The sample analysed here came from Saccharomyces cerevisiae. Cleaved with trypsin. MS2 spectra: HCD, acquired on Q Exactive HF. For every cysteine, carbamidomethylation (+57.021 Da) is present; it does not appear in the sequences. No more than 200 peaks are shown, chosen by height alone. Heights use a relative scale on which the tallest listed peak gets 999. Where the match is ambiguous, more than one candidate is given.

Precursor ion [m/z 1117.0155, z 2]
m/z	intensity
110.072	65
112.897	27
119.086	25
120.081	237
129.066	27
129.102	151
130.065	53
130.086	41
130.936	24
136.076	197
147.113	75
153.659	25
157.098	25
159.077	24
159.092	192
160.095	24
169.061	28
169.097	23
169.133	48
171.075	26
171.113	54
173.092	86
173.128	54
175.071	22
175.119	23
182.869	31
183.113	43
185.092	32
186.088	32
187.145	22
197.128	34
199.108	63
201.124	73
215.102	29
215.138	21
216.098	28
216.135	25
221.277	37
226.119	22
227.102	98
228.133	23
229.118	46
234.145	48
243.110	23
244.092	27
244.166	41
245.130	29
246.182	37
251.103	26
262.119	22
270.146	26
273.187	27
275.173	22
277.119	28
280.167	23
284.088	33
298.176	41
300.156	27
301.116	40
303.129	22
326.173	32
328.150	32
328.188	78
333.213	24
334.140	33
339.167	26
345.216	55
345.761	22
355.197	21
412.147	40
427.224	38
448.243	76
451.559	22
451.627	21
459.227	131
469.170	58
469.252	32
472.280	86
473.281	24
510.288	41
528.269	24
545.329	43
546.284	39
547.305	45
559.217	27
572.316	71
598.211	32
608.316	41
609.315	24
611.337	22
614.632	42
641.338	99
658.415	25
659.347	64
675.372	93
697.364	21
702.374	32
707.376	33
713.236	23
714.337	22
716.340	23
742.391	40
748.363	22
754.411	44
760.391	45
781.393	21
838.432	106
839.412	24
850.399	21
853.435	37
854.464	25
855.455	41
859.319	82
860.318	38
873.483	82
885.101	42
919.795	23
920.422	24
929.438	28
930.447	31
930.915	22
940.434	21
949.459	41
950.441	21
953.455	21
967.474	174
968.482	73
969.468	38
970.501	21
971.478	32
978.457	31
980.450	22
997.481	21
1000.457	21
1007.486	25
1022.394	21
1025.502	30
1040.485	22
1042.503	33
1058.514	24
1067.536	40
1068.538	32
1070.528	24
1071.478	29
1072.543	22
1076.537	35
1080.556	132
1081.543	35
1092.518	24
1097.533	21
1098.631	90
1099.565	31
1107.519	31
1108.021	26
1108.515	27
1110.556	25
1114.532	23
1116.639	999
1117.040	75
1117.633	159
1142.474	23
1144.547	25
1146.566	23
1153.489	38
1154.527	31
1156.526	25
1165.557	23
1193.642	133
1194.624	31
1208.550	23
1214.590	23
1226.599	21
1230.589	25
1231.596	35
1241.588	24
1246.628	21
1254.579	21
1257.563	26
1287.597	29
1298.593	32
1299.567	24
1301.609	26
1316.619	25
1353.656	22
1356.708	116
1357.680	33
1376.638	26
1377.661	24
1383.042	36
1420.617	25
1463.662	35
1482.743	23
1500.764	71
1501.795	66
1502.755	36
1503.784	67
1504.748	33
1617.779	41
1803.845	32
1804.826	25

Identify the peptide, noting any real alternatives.
EGDQGENFYLIEYGAVDVSK (0.99)

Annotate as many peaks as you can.
F immonium: 120.08
y1-H2O: 129.10
y1-NH3: 130.09
Y immonium: 136.08
y1: 147.11
a2: 159.08
b2-H2O: 169.06
y2-H2O: 216.14
GAV internal: 228.13
y2: 234.15
b3-H2O: 284.09
GDQ internal: 301.12
y3: 333.21
b4-H2O: 412.15
y4: 448.24
b5-H2O: 469.17
y5: 547.31
b6-H2O: 598.21
y7: 675.37
b7-NH3: 713.24
y8: 838.43
b8-H2O: 859.32
b8-H2O isotope: 860.32
y9-H2O: 949.46
y9-NH3: 950.44
y9: 967.47
y9 isotope: 968.48
b9-H2O: 1022.39
y10: 1080.56
b10: 1153.49
y11: 1193.64
y12: 1356.71
y13: 1503.78

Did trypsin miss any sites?
No, none.

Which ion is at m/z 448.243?
The signal at m/z 448.243 corresponds to y4, namely the last 4 residues (DVSK), charge 1+.